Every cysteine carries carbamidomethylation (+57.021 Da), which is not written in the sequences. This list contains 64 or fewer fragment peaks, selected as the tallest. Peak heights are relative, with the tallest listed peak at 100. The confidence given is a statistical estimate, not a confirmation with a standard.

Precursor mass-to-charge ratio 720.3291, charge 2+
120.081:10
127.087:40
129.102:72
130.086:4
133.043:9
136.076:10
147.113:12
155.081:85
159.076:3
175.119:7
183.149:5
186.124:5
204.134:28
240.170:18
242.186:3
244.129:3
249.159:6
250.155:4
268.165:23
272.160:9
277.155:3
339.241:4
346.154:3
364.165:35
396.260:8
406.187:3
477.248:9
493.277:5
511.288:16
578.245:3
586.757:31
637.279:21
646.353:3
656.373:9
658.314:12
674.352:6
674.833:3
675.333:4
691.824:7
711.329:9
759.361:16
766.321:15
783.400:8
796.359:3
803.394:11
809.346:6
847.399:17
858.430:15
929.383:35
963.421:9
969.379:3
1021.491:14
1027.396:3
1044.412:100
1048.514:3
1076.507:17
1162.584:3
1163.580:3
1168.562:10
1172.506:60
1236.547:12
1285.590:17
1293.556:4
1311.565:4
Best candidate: GPIKDYECLCGK, probability 90%
Mods: only the fixed ones
Matched intensity: 81%
Fragment matches:
147.11,y1
204.13,y2
364.17,y3
477.25,y4
637.28,y5
766.32,y6
929.38,y7
1044.41,y8
1172.51,y9
586.76,y9++
1285.59,y10
691.82,y11++
155.08,b2
268.17,b3
396.26,b4
511.29,b5
674.35,b6
803.39,b7
963.42,b8
1076.51,b9
1236.55,b10
1293.56,b11
129.10,y1-H2O
130.09,y1-NH3
186.12,y2-H2O
346.15,y3-H2O
578.25,y9-NH3++
250.16,b3-H2O
493.28,b5-H2O
127.09,a2
240.17,a3
646.35,a6
1048.51,a9
711.33,parent-H2O++
242.19,int IK
244.13,int KD
339.24,int PIK
133.04,imm(C(cam))
136.08,imm(Y)

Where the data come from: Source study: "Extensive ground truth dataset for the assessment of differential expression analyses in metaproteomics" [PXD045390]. The proteins had been digested by trypsin. Which instrument and fragmentation? Orbitrap Exploris 480 and HCD.